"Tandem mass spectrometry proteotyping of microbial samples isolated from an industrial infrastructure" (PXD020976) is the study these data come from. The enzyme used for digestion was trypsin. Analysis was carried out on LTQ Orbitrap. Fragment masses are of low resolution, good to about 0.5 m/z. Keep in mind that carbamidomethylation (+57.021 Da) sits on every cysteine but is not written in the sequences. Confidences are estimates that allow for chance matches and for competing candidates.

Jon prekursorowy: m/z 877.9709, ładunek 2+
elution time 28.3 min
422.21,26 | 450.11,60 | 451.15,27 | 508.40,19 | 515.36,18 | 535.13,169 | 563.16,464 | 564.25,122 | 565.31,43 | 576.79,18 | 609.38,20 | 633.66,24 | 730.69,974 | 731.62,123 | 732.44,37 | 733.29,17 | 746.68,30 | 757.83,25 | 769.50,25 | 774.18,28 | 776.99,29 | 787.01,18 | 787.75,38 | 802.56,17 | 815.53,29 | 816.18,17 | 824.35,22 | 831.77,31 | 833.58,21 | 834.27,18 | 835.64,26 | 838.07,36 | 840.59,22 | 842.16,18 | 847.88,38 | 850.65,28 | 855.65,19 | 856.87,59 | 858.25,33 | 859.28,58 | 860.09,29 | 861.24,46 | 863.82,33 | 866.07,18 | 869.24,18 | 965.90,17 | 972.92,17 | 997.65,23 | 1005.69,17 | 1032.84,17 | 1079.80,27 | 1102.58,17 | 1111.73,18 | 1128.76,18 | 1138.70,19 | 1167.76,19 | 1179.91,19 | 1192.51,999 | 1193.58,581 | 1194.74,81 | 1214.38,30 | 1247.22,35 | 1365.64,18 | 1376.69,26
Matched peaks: 609.38 is y5 | 1192.51 is y11 | 730.69 is y14^2+ | 450.11 is b5 | 563.16 is b6 | 1376.69 is b14-H2O | 422.21 is a5 | 535.13 is a6 | 564.25 is b6 13C | 1193.58 is y11 13C
What it could be:
#1 (-17.03)-QALPGIPANSTLTFDVK | 90%
PTMs: cyclisation to pyroglutamate on the N-terminus
Calculated mass: 1753.9251 Da
Precursor mass error: +1.3 ppm
Intensity explained: 69%
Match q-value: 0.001
Neutral mass: 1753.927 Da
Order taken from the database: Q1-L3, P4-G5, P7-L12, T13-K17